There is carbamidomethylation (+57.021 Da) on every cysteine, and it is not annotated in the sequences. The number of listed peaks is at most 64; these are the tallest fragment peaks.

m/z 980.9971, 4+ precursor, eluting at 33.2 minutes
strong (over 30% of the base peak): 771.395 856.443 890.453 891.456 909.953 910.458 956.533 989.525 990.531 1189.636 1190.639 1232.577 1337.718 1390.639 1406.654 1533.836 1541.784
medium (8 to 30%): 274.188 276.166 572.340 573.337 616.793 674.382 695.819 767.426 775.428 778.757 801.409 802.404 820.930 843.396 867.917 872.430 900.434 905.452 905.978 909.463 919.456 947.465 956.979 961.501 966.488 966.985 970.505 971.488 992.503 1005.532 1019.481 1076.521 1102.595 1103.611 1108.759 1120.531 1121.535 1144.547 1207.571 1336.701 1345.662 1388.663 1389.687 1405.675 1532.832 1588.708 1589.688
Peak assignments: 1232.58 y11, 616.79 y11++, 1345.66 y12 +L, 1541.78 y14 +PV, 771.40 y14++, 820.93 y15++ +V, 856.44 y16++ +A, 905.98 y17++ +V, 1005.53 y19++ +AQ, 971.49 b9, 1588.71 b16, 961.50 y18-NH3++, 947.47 b19-H2O++, 1336.70 b27-NH3++
Likeliest peptide: VAGCTVHFVDAGTDTGPIIAQVAVPVLPDDDEKALSSR (confidence 90%)
Modifications: only the fixed ones
Molecular formula: C170H274N46O58S
Calculated mass: 3919.9626 Da
Explained intensity: 24%
Backbone bonds with an ion: 9 of 37
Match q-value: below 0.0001
Taxon: Myxococcus xanthus
Observed mass: 3919.959 Da

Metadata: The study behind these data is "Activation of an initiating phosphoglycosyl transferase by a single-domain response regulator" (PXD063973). The sample originates from Myxococcus xanthus DK 1622. Conditions of this sample: strain: DK1622 background; material: cells. The sample was digested using trypsin. Setup: Orbitrap Exploris 480, HCD.